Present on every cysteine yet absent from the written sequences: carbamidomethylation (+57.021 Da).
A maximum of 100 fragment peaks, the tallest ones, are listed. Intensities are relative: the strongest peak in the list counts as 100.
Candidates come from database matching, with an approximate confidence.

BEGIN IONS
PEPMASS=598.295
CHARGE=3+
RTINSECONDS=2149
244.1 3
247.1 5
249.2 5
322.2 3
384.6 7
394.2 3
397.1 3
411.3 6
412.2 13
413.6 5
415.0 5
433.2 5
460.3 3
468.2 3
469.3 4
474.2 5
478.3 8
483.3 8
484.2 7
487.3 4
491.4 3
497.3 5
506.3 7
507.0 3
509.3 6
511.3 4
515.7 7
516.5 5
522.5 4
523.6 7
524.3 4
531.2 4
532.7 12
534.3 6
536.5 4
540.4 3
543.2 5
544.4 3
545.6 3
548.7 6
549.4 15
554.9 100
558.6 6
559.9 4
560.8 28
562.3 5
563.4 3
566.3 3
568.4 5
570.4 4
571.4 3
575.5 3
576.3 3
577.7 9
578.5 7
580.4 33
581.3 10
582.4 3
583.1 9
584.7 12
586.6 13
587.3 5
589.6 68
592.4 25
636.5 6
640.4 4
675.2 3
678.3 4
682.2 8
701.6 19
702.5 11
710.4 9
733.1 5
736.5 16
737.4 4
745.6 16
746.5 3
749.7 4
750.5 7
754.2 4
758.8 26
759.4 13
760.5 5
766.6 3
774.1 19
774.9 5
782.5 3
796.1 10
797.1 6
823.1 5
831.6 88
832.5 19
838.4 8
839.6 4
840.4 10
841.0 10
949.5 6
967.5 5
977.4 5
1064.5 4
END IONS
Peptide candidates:
#1 RKLLEGEECRMSGDL | 99%
PTMs: only the fixed ones; Chemical formula: C72H125N23O26S2; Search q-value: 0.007
Fragment assignments:
y2 247.1
b8²⁺ 478.3
a4 483.3
b14³⁺ 554.9
y10²⁺ 577.7
precursor-H2O³⁺ 592.4
b5 640.4
y6 678.3
b12-H2O²⁺ 736.5
b12²⁺ 745.6
b13²⁺ 774.1
b14²⁺ 831.6
y7 838.4
y8 967.5

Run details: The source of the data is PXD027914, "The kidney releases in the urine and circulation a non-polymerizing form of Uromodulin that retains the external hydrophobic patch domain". Sample origin: Homo sapiens. Sample details: method: Orbitrap Fusion Lumos, chymotrypsin digest, CID. Digestion enzyme: chymotrypsin. Fragmented by CID. Low-resolution MS/MS; allow 0.5 m/z on fragment masses.